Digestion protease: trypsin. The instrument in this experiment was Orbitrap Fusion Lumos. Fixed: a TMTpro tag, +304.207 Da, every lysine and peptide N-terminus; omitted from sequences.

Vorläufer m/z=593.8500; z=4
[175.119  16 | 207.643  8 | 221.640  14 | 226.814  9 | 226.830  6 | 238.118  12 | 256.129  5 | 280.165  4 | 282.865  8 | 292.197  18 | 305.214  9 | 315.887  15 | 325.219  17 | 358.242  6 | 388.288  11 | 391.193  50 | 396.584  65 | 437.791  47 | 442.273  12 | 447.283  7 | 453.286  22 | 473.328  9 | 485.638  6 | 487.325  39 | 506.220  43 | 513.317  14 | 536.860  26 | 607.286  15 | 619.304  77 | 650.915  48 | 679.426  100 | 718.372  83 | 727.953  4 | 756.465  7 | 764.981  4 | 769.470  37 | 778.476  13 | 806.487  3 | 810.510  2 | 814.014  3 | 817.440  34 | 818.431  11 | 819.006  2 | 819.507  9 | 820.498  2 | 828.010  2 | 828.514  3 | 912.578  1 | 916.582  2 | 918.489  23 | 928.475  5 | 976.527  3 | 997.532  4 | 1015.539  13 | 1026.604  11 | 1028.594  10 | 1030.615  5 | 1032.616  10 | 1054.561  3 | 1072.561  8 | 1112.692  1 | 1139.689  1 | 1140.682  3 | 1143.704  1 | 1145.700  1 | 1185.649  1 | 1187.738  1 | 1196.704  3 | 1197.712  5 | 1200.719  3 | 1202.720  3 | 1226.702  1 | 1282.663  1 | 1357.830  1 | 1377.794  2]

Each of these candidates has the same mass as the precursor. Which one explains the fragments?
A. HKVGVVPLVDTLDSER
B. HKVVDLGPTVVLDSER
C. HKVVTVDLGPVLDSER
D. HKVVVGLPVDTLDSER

B, i.e. HKVVDLGPTVVLDSER. Matched b and y ions per candidate: 10 for A, 27 for B, 14 for C and 12 for D.

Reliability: 99%
Ion assignments: {"175.119": "y_1", "221.640": "b_1²⁺", "238.118": "internal GPT-H2O", "256.129": "internal GPT", "292.197": "b_2³⁺", "305.214": "intact tag", "325.219": "b_3³⁺", "358.242": "b_4³⁺", "391.193": "y_3", "396.584": "b_5³⁺", "437.791": "b_2²⁺", "442.273": "b_1", "453.286": "b_7³⁺", "485.638": "b_8³⁺", "487.325": "b_3²⁺", "506.220": "y_4", "536.860": "b_4²⁺", "619.304": "y_5", "650.915": "b_6²⁺", "679.426": "b_7²⁺", "718.372": "y_6", "727.953": "b_8²⁺", "769.470": "b_9-H2O²⁺", "778.476": "b_9²⁺", "817.440": "y_7", "819.006": "b_10-H2O²⁺", "828.010": "b_10²⁺", "828.514": "b_10²⁺ iso1", "918.489": "y_8", "997.532": "y_9-H2O", "1015.539": "y_9", "1026.604": "b_14-NH3²⁺", "1054.561": "y_10-H2O", "1072.561": "y_10", "1185.649": "y_11", "1187.738": "b_5", "1282.663": "y_12-H2O"}